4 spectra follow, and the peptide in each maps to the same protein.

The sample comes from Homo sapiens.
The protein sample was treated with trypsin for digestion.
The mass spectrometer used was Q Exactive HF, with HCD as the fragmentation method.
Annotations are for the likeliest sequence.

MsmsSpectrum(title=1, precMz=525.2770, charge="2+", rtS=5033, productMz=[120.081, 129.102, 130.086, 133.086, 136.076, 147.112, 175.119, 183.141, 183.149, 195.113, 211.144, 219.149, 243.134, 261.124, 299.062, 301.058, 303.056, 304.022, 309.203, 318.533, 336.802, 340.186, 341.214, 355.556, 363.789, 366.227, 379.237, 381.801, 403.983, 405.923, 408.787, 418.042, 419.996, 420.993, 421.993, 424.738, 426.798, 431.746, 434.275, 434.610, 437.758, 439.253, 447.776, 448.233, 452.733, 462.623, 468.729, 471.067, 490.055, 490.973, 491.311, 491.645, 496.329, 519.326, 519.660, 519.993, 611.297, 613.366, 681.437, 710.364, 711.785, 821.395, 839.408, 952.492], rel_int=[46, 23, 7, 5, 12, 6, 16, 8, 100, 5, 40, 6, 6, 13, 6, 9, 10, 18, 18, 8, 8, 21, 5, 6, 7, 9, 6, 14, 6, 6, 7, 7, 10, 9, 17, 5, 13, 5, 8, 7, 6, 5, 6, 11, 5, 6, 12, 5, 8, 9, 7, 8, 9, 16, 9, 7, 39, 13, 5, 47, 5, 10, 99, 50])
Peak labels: y1 at 175.119, y3 at 448.233, y4 at 611.297, y5 at 710.364, y6 at 839.408, y7 at 952.492, b2 at 211.144, b3 at 340.186, b4 at 439.253, y6-H2O at 821.395, a2 at 183.149, int(LE) at 243.134, imm. Y at 136.076
Assignment: PLEVYLC(cam)R (99%)

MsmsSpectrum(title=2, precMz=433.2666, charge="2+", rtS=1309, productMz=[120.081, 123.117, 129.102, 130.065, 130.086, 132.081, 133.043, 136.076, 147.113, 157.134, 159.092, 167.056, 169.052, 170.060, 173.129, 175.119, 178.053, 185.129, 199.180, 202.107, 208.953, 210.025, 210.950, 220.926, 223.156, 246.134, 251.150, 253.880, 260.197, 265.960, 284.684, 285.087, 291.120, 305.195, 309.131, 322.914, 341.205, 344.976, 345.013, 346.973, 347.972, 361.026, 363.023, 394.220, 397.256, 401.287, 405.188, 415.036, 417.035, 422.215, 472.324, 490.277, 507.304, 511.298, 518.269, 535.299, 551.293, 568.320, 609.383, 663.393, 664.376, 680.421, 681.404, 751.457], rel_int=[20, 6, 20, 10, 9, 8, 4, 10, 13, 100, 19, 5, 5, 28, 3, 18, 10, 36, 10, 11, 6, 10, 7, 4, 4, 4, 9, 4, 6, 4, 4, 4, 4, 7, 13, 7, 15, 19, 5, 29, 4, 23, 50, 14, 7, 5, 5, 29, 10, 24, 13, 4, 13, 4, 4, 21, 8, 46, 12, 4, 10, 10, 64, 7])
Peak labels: y1 at 147.113, y2 at 260.197, y3 at 397.256, y4 at 511.298, y5 at 568.320, y6 at 681.404, y6²⁺ at 341.205, b2 at 185.129, y1-H2O at 129.102, y1-NH3 at 130.086, y5-NH3 at 551.293, y6-NH3 at 664.376, a2 at 157.134, int(GNH) at 309.131, int(LGNH) at 422.215
Assignment: ALLGNHLK (99%)

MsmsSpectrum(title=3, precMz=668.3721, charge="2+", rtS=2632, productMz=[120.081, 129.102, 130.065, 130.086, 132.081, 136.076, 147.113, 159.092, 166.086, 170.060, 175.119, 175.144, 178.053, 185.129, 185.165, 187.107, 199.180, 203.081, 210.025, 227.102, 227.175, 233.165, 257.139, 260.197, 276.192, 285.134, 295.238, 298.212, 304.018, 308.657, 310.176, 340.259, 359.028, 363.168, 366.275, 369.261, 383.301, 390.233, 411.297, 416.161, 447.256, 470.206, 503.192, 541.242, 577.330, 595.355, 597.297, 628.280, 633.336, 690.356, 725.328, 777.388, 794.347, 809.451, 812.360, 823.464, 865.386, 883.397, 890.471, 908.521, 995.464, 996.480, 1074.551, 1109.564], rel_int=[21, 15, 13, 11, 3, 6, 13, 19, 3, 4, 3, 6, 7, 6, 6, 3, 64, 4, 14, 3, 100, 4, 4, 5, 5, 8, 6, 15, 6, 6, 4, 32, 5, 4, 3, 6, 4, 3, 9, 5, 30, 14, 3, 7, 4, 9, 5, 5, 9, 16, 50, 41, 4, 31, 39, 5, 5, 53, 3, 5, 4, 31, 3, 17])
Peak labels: y1 at 147.113, y2 at 310.176, y3 at 470.206, y4 at 541.242, y5 at 628.280, y6 at 725.328, y6²⁺ at 363.168, y7 at 812.360, y8 at 883.397, y9 at 996.480, y10 at 1109.564, b2 at 227.175, b3 at 340.259, y1-H2O at 129.102, y1-NH3 at 130.086, y7-H2O at 794.347, y8-H2O at 865.386, a2 at 199.180, int(LA) at 185.129, int(LLA) at 298.212, int(LLLA) at 411.297, int(PSAC(cam)) at 416.161, imm. Y at 136.076
Assignment: LLLLASPSAC(cam)YK (99%)

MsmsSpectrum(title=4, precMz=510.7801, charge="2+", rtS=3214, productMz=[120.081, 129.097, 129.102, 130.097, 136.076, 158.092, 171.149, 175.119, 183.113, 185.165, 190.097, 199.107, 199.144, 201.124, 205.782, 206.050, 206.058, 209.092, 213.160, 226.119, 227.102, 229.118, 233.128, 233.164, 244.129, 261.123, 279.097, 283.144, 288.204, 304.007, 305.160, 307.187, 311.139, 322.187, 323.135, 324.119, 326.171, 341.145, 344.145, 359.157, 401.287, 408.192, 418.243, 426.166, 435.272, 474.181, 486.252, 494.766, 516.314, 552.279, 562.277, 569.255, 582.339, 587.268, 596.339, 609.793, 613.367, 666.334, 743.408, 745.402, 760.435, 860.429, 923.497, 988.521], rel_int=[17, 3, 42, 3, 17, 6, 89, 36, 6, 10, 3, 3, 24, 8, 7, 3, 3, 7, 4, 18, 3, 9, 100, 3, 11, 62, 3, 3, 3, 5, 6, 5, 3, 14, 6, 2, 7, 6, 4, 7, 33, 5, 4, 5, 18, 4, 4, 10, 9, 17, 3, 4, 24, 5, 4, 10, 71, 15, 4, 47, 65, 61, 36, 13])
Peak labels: y1 at 175.119, y2 at 288.204, y3 at 401.287, y4 at 516.314, y5 at 613.367, y5²⁺ at 307.187, y6 at 760.435, y7 at 923.497, b2 at 261.123, b3 at 408.192, y1-NH3 at 158.092, y5-NH3 at 596.339, y6-NH3 at 743.408, a2 at 233.128, int(DL-CO) at 201.124, int(DL) at 229.118, int(YF-CO) at 283.144, int(YF) at 311.139, int(PDL) at 326.171, imm. F at 120.081, imm. Y at 136.076
Assignment: PYFPDLLR (99%)

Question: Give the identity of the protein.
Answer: Inactive protein-arginine deiminase type-6 (PADI6, Q6TGC4).

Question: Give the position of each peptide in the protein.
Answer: ALLGNHLK (247-254), PLEVYLCR (314-321), LLLLASPSACYK (501-512), PYFPDLLR (612-619).

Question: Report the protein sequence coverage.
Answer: Sequence coverage is 5% (36 of 694 residues).